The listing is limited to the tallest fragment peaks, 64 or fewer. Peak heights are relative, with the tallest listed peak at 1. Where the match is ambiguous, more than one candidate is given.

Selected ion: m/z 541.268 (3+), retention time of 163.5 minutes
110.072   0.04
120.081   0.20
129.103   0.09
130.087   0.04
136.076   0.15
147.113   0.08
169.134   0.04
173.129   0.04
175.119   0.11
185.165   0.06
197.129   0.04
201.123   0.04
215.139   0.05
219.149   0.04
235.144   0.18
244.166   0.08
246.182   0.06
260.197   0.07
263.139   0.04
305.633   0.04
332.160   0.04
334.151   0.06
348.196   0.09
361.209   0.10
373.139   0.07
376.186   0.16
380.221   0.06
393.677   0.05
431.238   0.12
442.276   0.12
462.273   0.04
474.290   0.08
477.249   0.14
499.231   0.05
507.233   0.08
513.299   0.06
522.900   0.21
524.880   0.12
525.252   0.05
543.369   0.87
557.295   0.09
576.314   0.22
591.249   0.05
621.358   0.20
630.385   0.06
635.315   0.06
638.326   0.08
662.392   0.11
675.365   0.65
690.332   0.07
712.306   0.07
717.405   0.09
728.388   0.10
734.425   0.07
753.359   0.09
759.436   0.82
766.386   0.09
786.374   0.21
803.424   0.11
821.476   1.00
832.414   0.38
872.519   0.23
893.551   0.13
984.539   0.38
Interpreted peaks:
m/z 175.12: y1
m/z 431.24: y3
m/z 675.37: y5
m/z 803.42: y6
m/z 334.15: b2
m/z 591.25: b4
m/z 120.08: imm. F
ID: FWQEDLQMLQQR
Probability correct: 0.90
Bond coverage: 6 of 11; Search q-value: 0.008; Organism: Toxoplasma gondii; Residues whose order the peaks leave open: F1-W2, Q3-E4, D5-L6, M8-L9

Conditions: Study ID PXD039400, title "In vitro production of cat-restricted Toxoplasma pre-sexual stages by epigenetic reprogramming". The study's record names Homo sapiens and Toxoplasma gondii RH. Sample details: strain: RH AP2XII-1 mAID / AP2XI-2 mAID; material: infected human foreskin fibroblast cells; genotype: AP2XII-1 and AP2XI-2 conditional double knockdown (auxin-inducible degron); treatment: indole-3-acetic acid (AP2 depletion); time: 48 h; medium: DMEM with 10% fetal bovine serum. The digesting enzyme was trypsin. Acquired on Q Exactive HF.